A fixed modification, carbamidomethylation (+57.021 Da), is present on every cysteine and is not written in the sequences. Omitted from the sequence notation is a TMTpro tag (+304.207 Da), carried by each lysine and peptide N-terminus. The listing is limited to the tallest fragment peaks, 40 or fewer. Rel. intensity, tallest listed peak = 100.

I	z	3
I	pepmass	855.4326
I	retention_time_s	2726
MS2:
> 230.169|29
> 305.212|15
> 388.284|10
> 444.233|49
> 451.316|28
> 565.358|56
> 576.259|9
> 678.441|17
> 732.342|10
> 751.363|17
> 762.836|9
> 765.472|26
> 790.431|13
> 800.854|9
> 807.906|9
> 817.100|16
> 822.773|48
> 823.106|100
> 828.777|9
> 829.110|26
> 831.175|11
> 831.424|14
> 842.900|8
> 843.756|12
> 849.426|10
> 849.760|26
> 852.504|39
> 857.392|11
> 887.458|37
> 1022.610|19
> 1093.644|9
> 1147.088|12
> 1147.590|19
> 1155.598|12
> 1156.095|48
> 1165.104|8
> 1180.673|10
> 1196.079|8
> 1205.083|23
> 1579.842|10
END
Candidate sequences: {"NRENS(+79.97)PSSQSAGLSSINK": "99%"}
Modifications: phosphorylation on S5
Elemental formula: C90[13C]14H177N28[15N]4O40P
Calculated mass: 2563.2889 Da
Error: -5.0 ppm
Matched intensity: 65%
Cleavages seen: 9 of 17
From protein: Zinc finger protein 106 (ZNF106, Q9H2Y7)
Protein positions: 1275-1292
Neutral mass: 2563.276 Da
Peaks accounted for:
m/z 451.32: y1
m/z 565.36: y2
m/z 678.44: y3
m/z 765.47: y4
m/z 852.50: y5
m/z 1022.61: y7
m/z 1093.64: y8
m/z 1180.67: y9
m/z 1579.84: y13
m/z 790.43: y13(2+)
m/z 887.46: b5-98
m/z 444.23: b5-98(2+)
m/z 576.26: b7-18(2+)
m/z 762.84: b11-18(2+)
m/z 751.36: b12-98(2+)
m/z 807.91: b13-98(2+)
m/z 822.77: prec-98(3+)
m/z 849.43: prec-18(3+)
m/z 849.76: prec-17(3+)
m/z 305.21: tag ion
m/z 823.11: prec-98(3+) iso1

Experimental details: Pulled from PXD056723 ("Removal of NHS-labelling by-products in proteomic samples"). Organisms in this study: Homo sapiens and Bos taurus. Experimental condition: strain: Expi293; material: cell line tryptic peptides; treatment: pooled quench conditions; extract: phosphopeptide enriched (Zr IMAC); pooled channels: Tris, hydroxylamine, methylamine quench. The protein sample was treated with trypsin for digestion. Fragment spectra were generated by HCD and measured on Orbitrap Ascend.